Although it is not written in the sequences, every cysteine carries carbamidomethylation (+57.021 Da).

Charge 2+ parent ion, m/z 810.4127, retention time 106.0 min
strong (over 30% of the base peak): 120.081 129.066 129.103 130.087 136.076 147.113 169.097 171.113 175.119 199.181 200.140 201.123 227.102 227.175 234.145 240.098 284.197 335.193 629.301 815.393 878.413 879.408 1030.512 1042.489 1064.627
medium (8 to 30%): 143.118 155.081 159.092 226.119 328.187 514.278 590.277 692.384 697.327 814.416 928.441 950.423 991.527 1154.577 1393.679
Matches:
- LIVDHNIADYMTSK, 0.98
Mods: none
Elemental formula: C71H114N18O23S
Precursor error: +5.2 ppm
Matched intensity: 48%
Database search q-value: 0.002
Source protein: Pre-mRNA-splicing factor 8 homolog (prp-8, P34369)
Residues whose order the peaks leave open: V3-D4, I7-D9
Fragment ions:
ion	m/z
y1	147.113
y2	234.145
y3	335.193
y5	629.301
y8	928.441
y9	1042.489
y10²⁺	590.277
y12²⁺	697.327
b2	227.175
b9	991.527
b10	1154.577
y1-H2O	129.103
y1-NH3	130.087
a2	199.181
IVD internal	328.187
imm. Y	136.076

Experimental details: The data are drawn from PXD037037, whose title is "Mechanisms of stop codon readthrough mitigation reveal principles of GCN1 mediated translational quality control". The study covers Caenorhabditis elegans and Homo sapiens. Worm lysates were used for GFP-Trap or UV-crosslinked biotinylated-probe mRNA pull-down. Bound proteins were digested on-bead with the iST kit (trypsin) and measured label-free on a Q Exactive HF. The digesting enzyme was trypsin. Acquired on Q Exactive HF with HCD.